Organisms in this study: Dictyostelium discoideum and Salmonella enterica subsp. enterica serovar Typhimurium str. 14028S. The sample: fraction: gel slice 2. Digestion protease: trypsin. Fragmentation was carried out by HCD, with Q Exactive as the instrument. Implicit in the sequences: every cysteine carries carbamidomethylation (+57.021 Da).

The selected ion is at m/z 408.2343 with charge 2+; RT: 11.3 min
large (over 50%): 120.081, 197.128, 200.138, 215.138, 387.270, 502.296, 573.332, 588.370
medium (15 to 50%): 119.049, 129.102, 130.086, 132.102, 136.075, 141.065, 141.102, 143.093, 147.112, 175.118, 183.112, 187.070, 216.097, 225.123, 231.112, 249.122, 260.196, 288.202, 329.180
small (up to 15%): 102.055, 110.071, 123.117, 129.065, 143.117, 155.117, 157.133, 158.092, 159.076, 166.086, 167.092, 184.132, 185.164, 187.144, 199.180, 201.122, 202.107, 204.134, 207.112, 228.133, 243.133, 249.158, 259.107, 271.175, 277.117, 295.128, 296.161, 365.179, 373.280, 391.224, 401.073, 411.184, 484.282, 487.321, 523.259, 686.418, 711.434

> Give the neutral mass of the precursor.
By the relation M = (m/z − 1.00728) × 2, M is 814.454 Da.

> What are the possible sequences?
ELADVLR
Assignment confidence: 0.99

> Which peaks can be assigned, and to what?
y1 (175.118); y2 (288.202); y3 (387.270); y4 (502.296); y5 (573.332); y6 (686.418); b2 (243.133); y1-NH3 (158.092); y2-NH3 (271.175); y4-H2O (484.282); b2-H2O (225.123); b3-H2O (296.161); b4-H2O (411.184); a1 (102.055); a2 (215.138)

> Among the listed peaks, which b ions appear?
b2.

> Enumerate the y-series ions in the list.
y1, y2, y3, y4, y5 and y6.